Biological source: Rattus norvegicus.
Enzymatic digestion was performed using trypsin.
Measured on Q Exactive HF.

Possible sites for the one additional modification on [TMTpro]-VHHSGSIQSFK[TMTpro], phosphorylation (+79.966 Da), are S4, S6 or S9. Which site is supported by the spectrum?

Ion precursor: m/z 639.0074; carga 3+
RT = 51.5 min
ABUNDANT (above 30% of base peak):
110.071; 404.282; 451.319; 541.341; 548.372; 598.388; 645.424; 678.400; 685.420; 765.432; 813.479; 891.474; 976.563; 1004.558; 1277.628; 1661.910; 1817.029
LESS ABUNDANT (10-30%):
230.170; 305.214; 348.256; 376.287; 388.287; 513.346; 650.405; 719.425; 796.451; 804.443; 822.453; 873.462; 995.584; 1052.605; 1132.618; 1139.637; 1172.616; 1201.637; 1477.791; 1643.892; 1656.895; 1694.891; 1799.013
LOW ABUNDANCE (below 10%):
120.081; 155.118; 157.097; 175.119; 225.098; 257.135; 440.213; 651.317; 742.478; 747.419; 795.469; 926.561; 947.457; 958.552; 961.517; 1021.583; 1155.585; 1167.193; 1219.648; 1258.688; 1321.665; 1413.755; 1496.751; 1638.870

b4 at 765.432 and b5 at 822.453 can be matched with the modification on S6, but not with it on S4. S6, not S9, is consistent with y3 at 685.420, y4 at 813.479 and y5 at 926.561. [TMTpro]-VHHSGS[Phospho]IQSFK[TMTpro], with S6 as the site.

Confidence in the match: 99%
Peaks accounted for: imm(H) at 110.071, imm(F) at 120.081, HS internal at 225.098, intact tag at 305.214, a1 at 376.287, b1 at 404.282, y1 at 451.319, a2 at 513.346, b2 at 541.341, y2 at 598.388, a3 at 650.405, b3 at 678.400, y3 at 685.420, b4-H2O at 747.419, b4 at 765.432, y4-H2O at 795.469, y4-NH3 at 796.451, b5-H2O at 804.443, y4 at 813.479, b5 at 822.453, b6-H3PO4 at 891.474, y5 at 926.561, y6-H3PO4 at 995.584, b7-H3PO4 at 1004.558, y7-H3PO4 at 1052.605, b8-H3PO4 at 1132.618, y8-H3PO4 at 1139.637, b9-H3PO4 at 1219.648, y10-H3PO4 at 1413.755